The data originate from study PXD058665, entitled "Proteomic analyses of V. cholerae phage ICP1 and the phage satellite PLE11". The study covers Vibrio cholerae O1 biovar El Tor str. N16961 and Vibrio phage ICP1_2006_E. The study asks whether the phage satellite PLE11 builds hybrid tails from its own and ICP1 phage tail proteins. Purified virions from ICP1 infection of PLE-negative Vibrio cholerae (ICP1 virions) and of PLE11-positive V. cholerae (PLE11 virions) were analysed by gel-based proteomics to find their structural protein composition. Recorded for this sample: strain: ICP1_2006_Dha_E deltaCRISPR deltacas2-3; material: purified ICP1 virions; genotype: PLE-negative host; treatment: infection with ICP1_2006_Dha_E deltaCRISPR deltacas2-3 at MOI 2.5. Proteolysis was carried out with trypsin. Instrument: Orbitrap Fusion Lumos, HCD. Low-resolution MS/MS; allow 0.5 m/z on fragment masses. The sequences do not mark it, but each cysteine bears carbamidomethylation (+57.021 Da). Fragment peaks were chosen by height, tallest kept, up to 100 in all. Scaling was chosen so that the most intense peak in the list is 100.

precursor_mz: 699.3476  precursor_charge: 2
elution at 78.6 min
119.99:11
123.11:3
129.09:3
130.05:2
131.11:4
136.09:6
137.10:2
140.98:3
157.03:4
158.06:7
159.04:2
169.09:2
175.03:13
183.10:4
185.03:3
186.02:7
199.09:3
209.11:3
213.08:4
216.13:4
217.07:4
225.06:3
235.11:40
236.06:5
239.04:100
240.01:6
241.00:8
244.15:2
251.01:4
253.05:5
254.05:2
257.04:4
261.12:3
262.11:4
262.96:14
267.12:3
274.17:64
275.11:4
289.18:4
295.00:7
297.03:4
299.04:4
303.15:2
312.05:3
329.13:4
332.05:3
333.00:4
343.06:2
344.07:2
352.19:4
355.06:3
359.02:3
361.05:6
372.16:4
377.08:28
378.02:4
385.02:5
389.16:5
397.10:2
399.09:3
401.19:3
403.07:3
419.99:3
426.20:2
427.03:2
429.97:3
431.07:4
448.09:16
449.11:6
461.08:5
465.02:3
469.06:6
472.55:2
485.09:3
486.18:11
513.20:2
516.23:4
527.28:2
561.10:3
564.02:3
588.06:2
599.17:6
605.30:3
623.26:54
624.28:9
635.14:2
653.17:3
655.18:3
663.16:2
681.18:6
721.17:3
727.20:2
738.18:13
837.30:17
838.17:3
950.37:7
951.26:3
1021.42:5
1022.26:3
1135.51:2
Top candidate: DFNAIVDHPDVR
Certainty: confident, 99%
Modified residues: none | Calculated monoisotopic mass: 1396.6735 Da | Precursor neutral mass: 1396.681 Da
Assigned peaks: 274.17 y2+, 623.26 y5+, 235.11 a2+, 377.08 b3+, 837.30 y7+, 448.09 b4+, 262.96 b2+, 738.18 y6+, 175.03 y1+, 486.18 y4+, 119.99 Imm-F, 624.28 y5+ 13C, 950.37 y8+, 158.06 y1-NH3+, 449.11 b4+ 13C, 389.16 y3+, 1021.42 y9+, 257.04 y2-NH3+, 378.02 b3+ 13C, 372.16 y3-NH3+, 431.07 b4-NH3+, 157.03 y1-H2O+, 359.02 b3-H2O+, 1022.26 y9+ 13C, 838.17 y7+ 13C, 951.26 y8+ 13C, 561.10 b5+, 1135.51 y10+